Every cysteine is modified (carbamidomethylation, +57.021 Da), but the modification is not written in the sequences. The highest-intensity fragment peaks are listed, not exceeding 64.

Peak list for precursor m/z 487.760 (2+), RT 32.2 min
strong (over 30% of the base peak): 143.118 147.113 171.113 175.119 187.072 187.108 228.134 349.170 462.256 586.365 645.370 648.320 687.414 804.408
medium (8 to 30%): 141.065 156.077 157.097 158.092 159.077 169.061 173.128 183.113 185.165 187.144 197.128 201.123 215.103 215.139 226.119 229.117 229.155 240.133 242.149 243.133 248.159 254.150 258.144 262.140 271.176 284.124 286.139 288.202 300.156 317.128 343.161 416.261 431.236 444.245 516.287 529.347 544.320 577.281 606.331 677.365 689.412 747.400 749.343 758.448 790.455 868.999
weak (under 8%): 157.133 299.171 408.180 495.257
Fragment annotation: 147.113 y1+; 262.140 y2+; 349.170 y3+; 462.256 y4+; 577.281 y5+; 648.320 y6+; 804.408 y8+; 171.113 b2+; 228.134 b3+; 444.245 y4-H2O+; 495.257 b6-H2O+; 143.118 a2+; 286.139 internal VAD; 300.156 internal ADL; 343.161 internal GVAD
Top candidate: GLGVADLSDK - almost certain, 99%
Mods: none
Chemical formula: C41H71N11O16
Calculated mass: 973.5080 Da
Backbone bonds with an ion: 8 of 9
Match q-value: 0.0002
Source protein: C2H2-type domain-containing protein (MMYC01_200051, A0A150ASA3)
Measured neutral mass: 973.505 Da

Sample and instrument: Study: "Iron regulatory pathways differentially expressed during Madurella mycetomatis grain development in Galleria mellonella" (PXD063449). Organism of origin: Madurella mycetomatis. The digestion used trypsin. Fragment spectra were generated by HCD and measured on Q Exactive.